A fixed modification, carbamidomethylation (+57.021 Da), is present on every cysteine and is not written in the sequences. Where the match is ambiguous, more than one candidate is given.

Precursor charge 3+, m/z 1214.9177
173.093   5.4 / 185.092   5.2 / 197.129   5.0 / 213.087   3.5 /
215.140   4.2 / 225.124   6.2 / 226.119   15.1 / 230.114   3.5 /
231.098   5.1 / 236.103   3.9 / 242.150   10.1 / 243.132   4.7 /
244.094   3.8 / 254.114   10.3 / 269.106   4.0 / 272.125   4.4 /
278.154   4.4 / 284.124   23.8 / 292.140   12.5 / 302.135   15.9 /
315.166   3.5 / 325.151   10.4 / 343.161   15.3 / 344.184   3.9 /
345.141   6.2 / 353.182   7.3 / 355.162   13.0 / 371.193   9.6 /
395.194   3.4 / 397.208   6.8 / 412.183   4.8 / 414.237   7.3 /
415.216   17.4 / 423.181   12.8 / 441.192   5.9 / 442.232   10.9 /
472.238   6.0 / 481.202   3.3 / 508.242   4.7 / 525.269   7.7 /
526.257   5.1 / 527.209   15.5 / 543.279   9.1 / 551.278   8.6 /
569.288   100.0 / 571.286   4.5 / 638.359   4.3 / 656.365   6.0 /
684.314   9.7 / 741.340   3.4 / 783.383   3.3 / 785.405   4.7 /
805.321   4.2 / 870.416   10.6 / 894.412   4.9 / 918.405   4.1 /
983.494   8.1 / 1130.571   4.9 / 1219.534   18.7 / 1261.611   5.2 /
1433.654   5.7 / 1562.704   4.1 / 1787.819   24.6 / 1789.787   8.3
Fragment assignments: 278.15 [y2+], 472.24 [y4+], 569.29 [y5+], 684.31 [y6+], 783.38 [y7+], 870.42 [y8+], 983.49 [y9+], 1130.57 [y10+], 1261.61 [y11+], 1433.65 [y13+], 1562.70 [y14+], 1787.82 [y16+], 894.41 [y16++], 173.09 [b2+], 302.14 [b3+], 415.22 [b4+], 543.28 [b5+], 656.37 [b6+], 785.41 [b7+], 284.12 [b3-H2O+], 397.21 [b4-H2O+], 525.27 [b5-H2O+], 526.26 [b5-NH3+], 638.36 [b6-H2O+], 185.09 [int(PS)], 197.13 [int(VP)], 213.09 [int(DP)], 215.14 [int(LT)], 225.12 [int(EL-H2O)], 226.12 [int(PQ)], 230.11 [int(TQ)], 231.10 [int(TE)], 242.15 [int(LQ)], 243.13 [int(EL)], 244.09 [int(QD)], 254.11 [int(PSS-H2O)], 269.11 [int(HM)], 272.13 [int(PSS)], 292.14 [int(PGH)], 343.16 [int(PSSA)], 344.18 [int(TEL)], 345.14 [int(TQD)], 353.18 [int(ELQ-H2O)], 355.16 [int(PQE)], 371.19 [int(ELQ)], 412.18 [int(PQEG)], 423.18 [int(PGHM)], 442.23 [int(QLEA)], 527.21 [int(PQEGD)]
Ranked matches:
1. ATELQLEATQDLTPSSAVPQEGDMFLSVDPGHMK: very high, 99%
Mods: none | Formula: C156H248N40O56S2 | Calculated monoisotopic mass: 3641.7229 Da | Error: +2.3 ppm | Matched intensity: 84% | Backbone bonds with an ion: 18 of 33 | Protein match: Microtubule-associated protein (MAP2, A0ABI7YUH5) | Location: 1241-1274 | Protein's organism: Felis catus | Residues the ladder does not order: A1-T2, A8-V18, P19-Q20, G22-D23, G31-H32, M33-K34

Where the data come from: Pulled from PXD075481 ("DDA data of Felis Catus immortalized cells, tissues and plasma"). This one is from Felis catus. Conditions of this sample: material: brain tissue; health: healthy. Enzymatic digestion was performed using trypsin. Instrument: Q Exactive HF, HCD.